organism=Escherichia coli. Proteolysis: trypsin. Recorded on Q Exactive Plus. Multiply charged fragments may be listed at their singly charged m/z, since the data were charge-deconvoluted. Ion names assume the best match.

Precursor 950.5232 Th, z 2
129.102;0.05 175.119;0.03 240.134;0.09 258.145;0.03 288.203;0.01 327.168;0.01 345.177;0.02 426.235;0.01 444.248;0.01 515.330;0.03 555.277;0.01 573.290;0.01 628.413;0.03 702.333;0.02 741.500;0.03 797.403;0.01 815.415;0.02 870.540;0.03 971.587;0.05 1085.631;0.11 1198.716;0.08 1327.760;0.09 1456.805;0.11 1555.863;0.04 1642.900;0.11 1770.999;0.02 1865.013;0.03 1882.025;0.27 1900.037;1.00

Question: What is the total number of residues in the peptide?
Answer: 16 residues in total.

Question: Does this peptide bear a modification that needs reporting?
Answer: No.

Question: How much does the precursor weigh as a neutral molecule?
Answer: 1899.032 Da, the result of (m/z minus 1.00728) times 2.

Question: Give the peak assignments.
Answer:
  175.119 y1 +R
  288.203 y2 +L
  515.330 y4 +NL
  628.413 y5 +L
  741.500 y6 +L
  870.540 y7 +E
  971.587 y8 +T
  1085.631 y9 +N
  1198.716 y10 +L
  1327.760 y11 +E
  1456.805 y12 +E
  1555.863 y13 +V
  1642.900 y14 +S
  1770.999 y15 +K
  258.145 b2 +EK
  345.177 b3 +S
  444.248 b4 +V
  573.290 b5 +E
  702.333 b6 +E
  815.415 b7 +L
  240.134 b2-H2O
  327.168 b3-H2O
  426.235 b4-H2O
  555.277 b5-H2O
  797.403 b7-H2O
  1900.037 parent

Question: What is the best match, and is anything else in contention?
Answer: {"EKSVEELNTELLNLLR": "confident"}

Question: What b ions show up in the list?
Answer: b2, b3, b4, b5, b6 and b7.